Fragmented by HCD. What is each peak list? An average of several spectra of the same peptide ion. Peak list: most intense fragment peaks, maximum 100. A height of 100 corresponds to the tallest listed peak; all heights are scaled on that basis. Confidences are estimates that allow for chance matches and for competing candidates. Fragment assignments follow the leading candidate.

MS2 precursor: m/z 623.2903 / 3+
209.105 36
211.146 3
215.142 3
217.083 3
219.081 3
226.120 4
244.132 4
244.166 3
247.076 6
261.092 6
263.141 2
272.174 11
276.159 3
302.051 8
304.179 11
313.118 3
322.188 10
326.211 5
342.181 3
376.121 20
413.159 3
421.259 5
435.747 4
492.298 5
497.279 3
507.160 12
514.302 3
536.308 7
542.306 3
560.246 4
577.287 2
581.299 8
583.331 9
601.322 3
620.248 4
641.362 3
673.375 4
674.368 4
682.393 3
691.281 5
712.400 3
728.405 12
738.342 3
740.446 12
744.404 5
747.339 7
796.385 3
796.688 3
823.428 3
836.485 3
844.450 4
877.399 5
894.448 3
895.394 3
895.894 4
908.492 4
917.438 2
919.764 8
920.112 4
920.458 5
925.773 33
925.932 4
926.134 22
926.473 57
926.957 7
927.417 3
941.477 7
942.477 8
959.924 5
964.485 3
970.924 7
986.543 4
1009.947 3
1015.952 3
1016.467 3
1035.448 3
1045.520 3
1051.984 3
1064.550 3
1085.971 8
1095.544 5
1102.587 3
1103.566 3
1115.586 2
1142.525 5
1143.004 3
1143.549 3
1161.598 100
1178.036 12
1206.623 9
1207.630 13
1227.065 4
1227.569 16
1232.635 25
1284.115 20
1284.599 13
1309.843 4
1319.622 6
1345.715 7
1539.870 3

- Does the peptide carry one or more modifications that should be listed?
  Yes, as follows: oxidation on M4.

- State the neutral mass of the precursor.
  1866.849 Da, which is the difference m/z − 1.00728 multiplied by 3.

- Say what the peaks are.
  y10+ at 1161.598, y11+ at 1232.635, b3+ at 376.121, y2+ at 272.174, y10++ at 581.299, y12+ at 1345.715, b2+ at 247.076, y7+ at 844.450, int APG at 226.120, y9+ at 1064.550, y4-NH3+ at 497.279, a2+ at 219.081, y4+ at 514.302

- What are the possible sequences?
  - DMEM(ox)LAPGYTQTLEPR (0.98)